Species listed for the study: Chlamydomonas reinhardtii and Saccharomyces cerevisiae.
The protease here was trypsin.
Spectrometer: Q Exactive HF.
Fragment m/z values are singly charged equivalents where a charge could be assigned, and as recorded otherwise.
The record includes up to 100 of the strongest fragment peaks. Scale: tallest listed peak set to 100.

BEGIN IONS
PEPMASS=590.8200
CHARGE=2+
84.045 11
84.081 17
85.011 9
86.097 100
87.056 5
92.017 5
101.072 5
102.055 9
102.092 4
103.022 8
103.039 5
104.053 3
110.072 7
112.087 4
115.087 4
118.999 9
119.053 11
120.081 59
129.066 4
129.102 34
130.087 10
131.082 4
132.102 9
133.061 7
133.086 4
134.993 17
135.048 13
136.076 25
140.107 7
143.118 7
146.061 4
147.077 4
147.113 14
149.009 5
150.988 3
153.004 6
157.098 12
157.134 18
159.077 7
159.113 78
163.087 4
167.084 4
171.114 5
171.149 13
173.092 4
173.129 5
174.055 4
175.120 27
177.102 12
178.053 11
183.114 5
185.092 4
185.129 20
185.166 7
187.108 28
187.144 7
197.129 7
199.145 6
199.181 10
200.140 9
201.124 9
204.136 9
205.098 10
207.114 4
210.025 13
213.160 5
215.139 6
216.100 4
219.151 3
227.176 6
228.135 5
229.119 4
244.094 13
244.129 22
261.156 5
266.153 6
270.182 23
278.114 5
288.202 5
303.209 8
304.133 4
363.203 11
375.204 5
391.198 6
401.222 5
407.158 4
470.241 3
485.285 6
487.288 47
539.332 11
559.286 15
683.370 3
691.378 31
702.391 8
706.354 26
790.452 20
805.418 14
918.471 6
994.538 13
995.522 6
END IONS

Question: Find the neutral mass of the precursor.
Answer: M = (m/z − 1.00728) × 2 = 1179.625 Da.

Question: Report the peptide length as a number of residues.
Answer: Residues: 12.

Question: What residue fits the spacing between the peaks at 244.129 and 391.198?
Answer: The gap comes to 147.069. The residue that fits is phenylalanine (F), residue mass 147.068.

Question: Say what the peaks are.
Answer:
147.11 → y1 +K
204.14 → y2 +G
487.29 → y5 +PSV
691.38 → y7 +GF
790.45 → y8 +V
994.54 → y10 +GF
187.11 → b2 +SV
244.13 → b3 +G
391.20 → b4 +F
129.10 → y1-18
130.09 → y1-17
159.11 → a2
363.20 → a4
401.22 → int(VGFP)
84.08 → imm. K-17
120.08 → imm. F

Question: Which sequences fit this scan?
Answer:
* SVGFVGFPSVGK, very strong

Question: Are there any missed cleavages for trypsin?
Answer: No site was missed.

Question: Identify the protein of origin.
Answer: Ribosome-interacting GTPase 1 (RBG1, P39729, Saccharomyces cerevisiae), residues 67 to 78.

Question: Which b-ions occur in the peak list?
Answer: b2, b3 and b4.

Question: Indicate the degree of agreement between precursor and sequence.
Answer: A theoretical m/z of 590.8217 puts the error at -2.8 ppm.